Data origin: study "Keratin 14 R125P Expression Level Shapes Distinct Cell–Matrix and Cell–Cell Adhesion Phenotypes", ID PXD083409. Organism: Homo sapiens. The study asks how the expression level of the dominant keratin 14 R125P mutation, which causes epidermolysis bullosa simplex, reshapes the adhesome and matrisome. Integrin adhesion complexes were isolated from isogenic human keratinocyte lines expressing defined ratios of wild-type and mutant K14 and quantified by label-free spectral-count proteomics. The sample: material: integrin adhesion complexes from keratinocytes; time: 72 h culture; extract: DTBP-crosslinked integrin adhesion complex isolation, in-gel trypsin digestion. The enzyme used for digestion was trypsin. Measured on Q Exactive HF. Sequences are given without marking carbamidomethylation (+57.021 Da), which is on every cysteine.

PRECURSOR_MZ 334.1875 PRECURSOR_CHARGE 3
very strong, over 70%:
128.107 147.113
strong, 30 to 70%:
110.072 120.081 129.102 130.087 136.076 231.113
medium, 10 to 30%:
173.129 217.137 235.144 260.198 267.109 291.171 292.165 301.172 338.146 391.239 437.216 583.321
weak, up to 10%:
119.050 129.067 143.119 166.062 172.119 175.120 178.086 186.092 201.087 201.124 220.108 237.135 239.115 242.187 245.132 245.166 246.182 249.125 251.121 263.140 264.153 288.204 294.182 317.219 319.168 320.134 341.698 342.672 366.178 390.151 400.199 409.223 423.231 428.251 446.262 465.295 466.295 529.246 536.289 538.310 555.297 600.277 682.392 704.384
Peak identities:
  147.11 y1
  246.18 y2
  317.22 y3
  446.26 y4
  583.32 y5
  292.17 y5++
  682.39 y6
  341.70 y6++
  423.23 y7++
  319.17 b2
  555.30 b4
  342.67 b5++
  129.10 y1-H2O
  130.09 y1-NH3
  428.25 y4-H2O
  128.11 a1
  291.17 a2
  201.09 int EA
  235.14 int YV-CO
  237.14 int VH
  239.12 int HE-CO
  263.14 int YV
  267.11 int HE
  320.13 int HEA-H2O
  338.15 int HEA
  366.18 int VHE
  400.20 int YVH
  437.22 int VHEA
  529.25 int YVHE
  110.07 imm. H
  136.08 imm. Y
Sequence: [Acetyl]-LYVHEAVK (moderate)